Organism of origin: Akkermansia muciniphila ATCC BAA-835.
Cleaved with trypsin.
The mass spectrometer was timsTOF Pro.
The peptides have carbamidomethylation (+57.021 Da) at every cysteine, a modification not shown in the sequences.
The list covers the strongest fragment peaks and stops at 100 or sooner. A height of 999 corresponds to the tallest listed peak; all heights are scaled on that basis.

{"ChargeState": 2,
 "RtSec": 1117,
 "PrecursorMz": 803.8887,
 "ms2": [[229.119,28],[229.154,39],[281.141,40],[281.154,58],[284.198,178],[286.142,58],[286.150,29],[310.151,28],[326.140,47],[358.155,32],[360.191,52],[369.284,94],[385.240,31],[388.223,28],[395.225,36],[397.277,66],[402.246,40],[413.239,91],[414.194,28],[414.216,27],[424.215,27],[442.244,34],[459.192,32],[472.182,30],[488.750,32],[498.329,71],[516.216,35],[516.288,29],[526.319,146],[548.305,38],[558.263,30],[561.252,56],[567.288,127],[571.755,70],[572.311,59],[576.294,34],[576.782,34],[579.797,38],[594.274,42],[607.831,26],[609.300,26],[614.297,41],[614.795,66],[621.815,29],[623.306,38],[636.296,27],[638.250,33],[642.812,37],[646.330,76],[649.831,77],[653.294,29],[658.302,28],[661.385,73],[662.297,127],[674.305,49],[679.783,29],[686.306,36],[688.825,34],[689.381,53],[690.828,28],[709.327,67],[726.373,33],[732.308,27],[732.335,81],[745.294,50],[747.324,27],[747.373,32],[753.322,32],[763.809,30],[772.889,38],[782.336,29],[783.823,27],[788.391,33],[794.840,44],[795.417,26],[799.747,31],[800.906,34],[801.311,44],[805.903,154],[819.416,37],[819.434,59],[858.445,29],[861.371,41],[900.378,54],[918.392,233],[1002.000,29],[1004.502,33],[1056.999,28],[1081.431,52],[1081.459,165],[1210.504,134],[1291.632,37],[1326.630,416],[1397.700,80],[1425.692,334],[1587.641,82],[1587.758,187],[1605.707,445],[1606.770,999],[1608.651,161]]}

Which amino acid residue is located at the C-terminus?
Tyrosine, Y.

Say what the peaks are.
- 281.154: y2 +VY
- 732.335: y6
- 861.371: y7 +E
- 918.392: y8 +G
- 1081.459: y9 +Y
- 1210.504: y10 +E
- 662.297: y11(2+) +I
- 284.198: b3 +LGL
- 397.277: b4 +I
- 526.319: b5 +E
- 689.381: b6 +Y
- 1326.630: b12
- 1425.692: b13 +V
- 900.378: y8-H2O
- 653.294: y11-H2O(2+)
- 369.284: a4
- 498.329: a5
- 1397.700: a13
- 1606.770: precursor
- 413.239: internal GLIE

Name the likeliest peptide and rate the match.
{"LGLIEYGEHQGEVY": "confident"}

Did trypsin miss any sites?
None present.

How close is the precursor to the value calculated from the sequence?
The calculated m/z equals 803.8910; accordingly, the error equals -2.9 ppm.

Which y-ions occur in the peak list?
y2, y6, y7, y8, y9, y10 and y11.

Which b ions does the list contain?
b3, b4, b5, b6, b12 and b13.